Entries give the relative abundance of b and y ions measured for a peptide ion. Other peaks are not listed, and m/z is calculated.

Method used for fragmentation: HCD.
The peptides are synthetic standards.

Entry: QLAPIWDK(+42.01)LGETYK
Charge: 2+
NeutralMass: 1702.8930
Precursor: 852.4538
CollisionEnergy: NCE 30
Mz: [147.113, 242.150, 310.176, 313.187, 410.240, 411.224, 540.266, 591.295, 597.288, 696.364, 710.372, 731.882, 880.477, 995.504, 1181.584, 1294.668, 1391.721, 1462.758]
relInt: [7, 57, 8, 69, 3, 12, 4, 7, 25, 65, 18, 25, 24, 35, 68, 12, 100, 26]
annotation: ["y1", "b2", "y2", "b3", "b4", "y3", "y4", "y9^2+", "y5", "y11^2+", "y6", "y12^2+", "y7", "y8", "y9", "y10", "y11", "y12"]

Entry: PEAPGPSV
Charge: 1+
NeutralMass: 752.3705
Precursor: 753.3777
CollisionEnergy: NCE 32
Mz: [205.118, 227.103, 298.140, 302.171, 359.193, 395.193, 452.214, 456.245, 527.282, 636.299]
relInt: [2, 6, 9, 31, 15, 1, 4, 100, 19, 2]
annotation: ["y2", "b2", "b3", "y3", "y4", "b4", "b5", "y5", "y6", "b7"]

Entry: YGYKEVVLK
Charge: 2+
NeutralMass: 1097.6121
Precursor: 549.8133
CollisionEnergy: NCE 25
Mz: [147.113, 221.092, 260.197, 358.239, 359.265, 370.684, 384.155, 420.219, 439.771, 458.334, 468.282, 476.761, 512.250, 587.376, 641.293, 715.471, 740.361, 839.430, 878.535, 935.556, 952.514]
relInt: [100, 24, 63, 3, 11, 1, 9, 5, 59, 13, 93, 2, 5, 27, 9, 25, 17, 45, 13, 14, 42]
annotation: ["y1", "b2", "y2", "y6^2+", "y3", "b6^2+", "b3", "b7^2+", "y7^2+", "y4", "y8^2+", "b8^2+", "b4", "y5", "b5", "y6", "b6", "b7", "y7", "y8", "b8"]

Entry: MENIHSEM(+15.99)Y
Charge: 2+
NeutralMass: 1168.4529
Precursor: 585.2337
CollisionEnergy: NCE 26
Mz: [182.081, 261.090, 329.117, 375.133, 421.179, 455.192, 458.159, 488.217, 494.697, 519.714, 545.191, 625.276, 682.250, 712.308, 795.334, 841.351, 909.377, 988.386, 1038.420]
relInt: [48, 71, 38, 25, 25, 2, 2, 10, 97, 3, 9, 23, 37, 10, 17, 49, 100, 65, 58]
annotation: ["y1", "b2", "y2", "b3", "b7^2+", "y7^2+", "y3", "b4", "b8^2+", "y8^2+", "y4", "b5", "y5", "b6", "y6", "b7", "y7", "b8", "y8"]

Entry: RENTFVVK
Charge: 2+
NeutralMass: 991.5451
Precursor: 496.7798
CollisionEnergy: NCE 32
Mz: [147.113, 246.181, 251.124, 324.659, 345.250, 374.193, 400.194, 501.242, 648.310, 747.378, 846.447]
relInt: [45, 31, 2, 7, 3, 2, 3, 35, 67, 100, 37]
annotation: ["y1", "y2", "b4^2+", "b5^2+", "y3", "b6^2+", "b3", "b4", "b5", "b6", "b7"]

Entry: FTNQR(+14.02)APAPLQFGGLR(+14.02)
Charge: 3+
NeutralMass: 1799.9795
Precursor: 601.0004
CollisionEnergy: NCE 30
Mz: [189.135, 249.123, 282.169, 302.219, 331.174, 346.198, 359.240, 366.693, 415.219, 416.262, 450.738, 451.266, 499.264, 555.806, 563.330, 619.836, 655.888, 661.342, 691.389, 693.370, 719.917, 732.379, 776.939, 804.473, 827.463, 829.432, 900.469, 901.525, 972.562, 1069.615, 1110.605, 1140.652, 1238.664]
relInt: [8, 8, 3, 2, 3, 2, 6, 10, 6, 53, 17, 36, 22, 10, 91, 6, 6, 5, 92, 3, 7, 17, 43, 34, 20, 2, 100, 62, 6, 6, 18, 2, 4]
annotation: ["y1", "b2", "y5^2+", "y2", "b5^2+", "y6^2+", "y3", "b6^2+", "b7^2+", "y4", "b8^2+", "y8^2+", "b9^2+", "b10^2+", "y5", "b11^2+", "y12^2+", "b5", "y6", "b12^2+", "y13^2+", "b6", "y14^2+", "y7", "y15^2+", "b7", "b8", "y8", "y9", "y10", "b10", "y11", "b11"]

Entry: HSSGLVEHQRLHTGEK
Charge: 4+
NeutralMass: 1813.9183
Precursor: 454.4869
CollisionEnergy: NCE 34
Mz: [147.113, 225.098, 333.177, 369.152, 369.200, 412.214, 434.225, 445.237, 461.241, 482.236, 484.767, 513.931, 553.297, 556.945, 566.286, 571.283, 581.304, 617.818, 622.828, 667.352, 691.358, 710.347, 752.405, 840.469, 968.527]
relInt: [57, 39, 27, 46, 10, 9, 33, 7, 9, 100, 27, 9, 65, 20, 14, 11, 37, 58, 7, 36, 8, 16, 20, 13, 13]
annotation: ["y1", "b2", "y3", "b4", "y9^3+", "y10^3+", "y4", "y11^3+", "b12^3+", "b5", "y8^2+", "b14^3+", "y9^2+", "b15^3+", "b10^2+", "y5", "b6", "y10^2+", "b11^2+", "y11^2+", "b12^2+", "b7", "y13^2+", "y7", "y8"]

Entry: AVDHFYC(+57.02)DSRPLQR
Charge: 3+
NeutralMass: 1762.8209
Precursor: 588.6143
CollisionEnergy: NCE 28
Mz: [171.113, 175.119, 286.140, 378.727, 423.199, 513.314, 516.256, 570.267, 597.788, 626.264, 671.322, 731.333, 733.330, 739.852, 756.448, 795.362, 797.365, 1008.388]
relInt: [5, 3, 2, 100, 6, 6, 3, 12, 20, 2, 37, 2, 2, 18, 1, 3, 35, 20]
annotation: ["b2", "y1", "b3", "y6^2+", "b4", "y4", "y8^2+", "b5", "y9^2+", "b10^2+", "y10^2+", "b12^2+", "b6", "y11^2+", "y6", "b13^2+", "y12^2+", "b8"]

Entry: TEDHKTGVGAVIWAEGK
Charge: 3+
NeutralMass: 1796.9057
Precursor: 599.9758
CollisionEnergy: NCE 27
Mz: [204.134, 231.098, 333.177, 346.124, 352.192, 404.214, 434.712, 463.222, 498.741, 548.275, 590.293, 604.817, 697.857, 703.377, 726.902, 784.415, 797.897, 802.446, 868.416, 873.483, 930.504, 996.474, 1095.543]
relInt: [30, 25, 10, 5, 10, 30, 35, 10, 55, 75, 100, 30, 5, 95, 15, 50, 10, 40, 15, 10, 40, 20, 20]
annotation: ["y2", "b2", "y3", "b3", "y6^2+", "y4", "b8^2+", "b9^2+", "b10^2+", "b11^2+", "y5", "b12^2+", "b13^2+", "y6", "y14^2+", "y15^2+", "b15^2+", "y7", "b8", "y8", "y9", "b10", "b11"]

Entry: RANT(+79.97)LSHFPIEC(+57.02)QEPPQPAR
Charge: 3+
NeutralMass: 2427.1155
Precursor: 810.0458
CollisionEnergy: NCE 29
Mz: [175.119, 333.190, 343.209, 430.692, 504.227, 552.753, 568.320, 609.295, 665.373, 673.816, 711.346, 723.319, 784.880, 794.416, 817.861, 860.377, 882.382, 922.474, 953.467, 979.435, 1007.446, 1043.974, 1082.505, 1211.547, 1324.631, 1421.684]
relInt: [8, 15, 26, 24, 27, 4, 11, 15, 100, 17, 35, 3, 14, 19, 7, 13, 31, 12, 7, 9, 31, 7, 20, 21, 5, 28]
annotation: ["y1", "y6^2+", "y3", "b7^2+", "b8^2+", "b9^2+", "y5", "b10^2+", "y6", "b11^2+", "y12^2+", "b6", "y13^2+", "y7", "b13^2+", "b7", "b14^2+", "y8", "y16^2+", "b16^2+", "b8", "y17^2+", "y9", "y10", "y11", "y12"]